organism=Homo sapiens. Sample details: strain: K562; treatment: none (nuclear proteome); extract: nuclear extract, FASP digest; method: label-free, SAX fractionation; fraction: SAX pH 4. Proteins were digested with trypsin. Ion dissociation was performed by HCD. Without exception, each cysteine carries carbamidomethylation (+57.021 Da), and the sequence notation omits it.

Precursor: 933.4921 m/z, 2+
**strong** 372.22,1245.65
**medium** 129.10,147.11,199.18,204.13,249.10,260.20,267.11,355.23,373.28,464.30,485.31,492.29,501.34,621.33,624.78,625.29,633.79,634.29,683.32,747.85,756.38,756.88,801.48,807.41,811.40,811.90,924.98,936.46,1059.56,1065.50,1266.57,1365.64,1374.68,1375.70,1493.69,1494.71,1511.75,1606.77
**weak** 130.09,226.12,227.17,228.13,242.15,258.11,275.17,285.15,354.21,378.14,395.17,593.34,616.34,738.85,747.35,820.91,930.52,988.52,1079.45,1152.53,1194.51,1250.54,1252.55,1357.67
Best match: LLQHEWEESNVQILK
How sure: 99%
Competing matches: n/a
Molecular formula: C84H132N22O26; Calculated mass: 1864.9683 Da; Share of listed intensity explained: 72%; Protein's organism: Homo sapiens; Order taken from the database: none
Peak labels: y1-H2O 129.10, y1-NH3 130.09, y1 147.11, a2 199.18, b2 227.17, int(VQ) 228.13, int(LQ) 242.15, int(HE-H2O) 249.10, y2 260.20, int(HE) 267.11, b3 355.23, y3 373.28, int(QHE) 395.17, a4 464.30, b4 492.29, y4 501.34, b5 621.33, b10-H2O++ 624.78, b10-H2O++ iso1 625.29, b10++ 633.79, b10++ iso1 634.29, b11++ 683.32, b12++ 747.35, b12++ iso1 747.85, y12++ 756.38, y12++ iso1 756.88, y7 801.48, b6 807.41, y13-H2O++ 811.40, y13-NH3++ 811.90, prec-NH3++ 924.98, y8 930.52, b7 936.46, y9 1059.56, b8 1065.50, b9 1152.53, y10 1245.65, b10 1266.57, y11-NH3 1357.67, b11 1365.64, y11 1374.68, b12 1493.69, y12-NH3 1494.71, y12 1511.75, b13 1606.77